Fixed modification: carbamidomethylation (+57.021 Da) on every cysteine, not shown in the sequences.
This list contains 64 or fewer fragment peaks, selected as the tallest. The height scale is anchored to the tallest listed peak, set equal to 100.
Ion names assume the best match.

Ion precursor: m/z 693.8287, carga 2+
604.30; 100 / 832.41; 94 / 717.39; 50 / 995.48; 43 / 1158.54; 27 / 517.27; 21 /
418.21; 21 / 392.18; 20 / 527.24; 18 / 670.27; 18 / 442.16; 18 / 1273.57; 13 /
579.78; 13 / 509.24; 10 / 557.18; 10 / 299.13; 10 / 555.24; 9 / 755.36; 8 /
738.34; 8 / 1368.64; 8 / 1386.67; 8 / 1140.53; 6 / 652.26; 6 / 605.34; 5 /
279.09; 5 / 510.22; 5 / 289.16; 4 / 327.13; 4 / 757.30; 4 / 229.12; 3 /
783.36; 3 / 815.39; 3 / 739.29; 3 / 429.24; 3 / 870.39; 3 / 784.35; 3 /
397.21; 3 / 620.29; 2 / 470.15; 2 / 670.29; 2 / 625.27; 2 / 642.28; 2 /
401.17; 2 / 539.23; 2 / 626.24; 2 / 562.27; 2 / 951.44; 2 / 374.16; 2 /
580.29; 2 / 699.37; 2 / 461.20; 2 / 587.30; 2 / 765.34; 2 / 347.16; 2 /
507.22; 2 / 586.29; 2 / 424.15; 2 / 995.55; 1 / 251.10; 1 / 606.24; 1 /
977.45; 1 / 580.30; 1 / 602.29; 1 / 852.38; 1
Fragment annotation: 289.16 is y(2) | 418.21 is y(3) | 517.27 is y(4) | 604.30 is y(5) | 717.39 is y(6) | 832.41 is y(7) | 995.48 is y(8) | 1158.54 is y(9) | 579.78 is y(9)++ | 1273.57 is y(10) | 229.12 is b(2) | 392.18 is b(3) | 555.24 is b(4) | 670.27 is b(5) | 783.36 is b(6) | 870.39 is b(7) | 401.17 is y(3)-NH3 | 586.29 is y(5)-H2O | 699.37 is y(6)-H2O | 815.39 is y(7)-NH3 | 977.45 is y(8)-H2O | 1140.53 is y(9)-H2O | 374.16 is b(3)-H2O | 652.26 is b(5)-H2O | 765.34 is b(6)-H2O | 852.38 is b(7)-H2O | 951.44 is b(8)-H2O | 755.36 is a(6) | 279.09 is internal DY | 327.13 is internal YY | 429.24 is internal LSVE | 442.16 is internal DYY | 557.18 is internal DYYD
Sequence: LDYYDLSVENR
Probability: 99%
Competing matches: -
Mass error: -2.5 ppm
Intensity explained: 81%
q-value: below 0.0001
From protein: Isocitrate dehydrogenase [NADP] (CCNA_02607, A0A0H3C9I5)
Residues: 39-49
Protein's organism: Caulobacter vibrioides
Measured neutral mass: 1385.643 Da
Peptide ends: one end was not made by the enzyme
Order not shown by the fragments: N10-R11

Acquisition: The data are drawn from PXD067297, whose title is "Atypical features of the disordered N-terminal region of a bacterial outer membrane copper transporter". The biological material was derived from Caulobacter vibrioides NA1000. The sample: strain: NA1000; medium: PYE. Digest: trypsin. Instrument used: timsTOF Pro.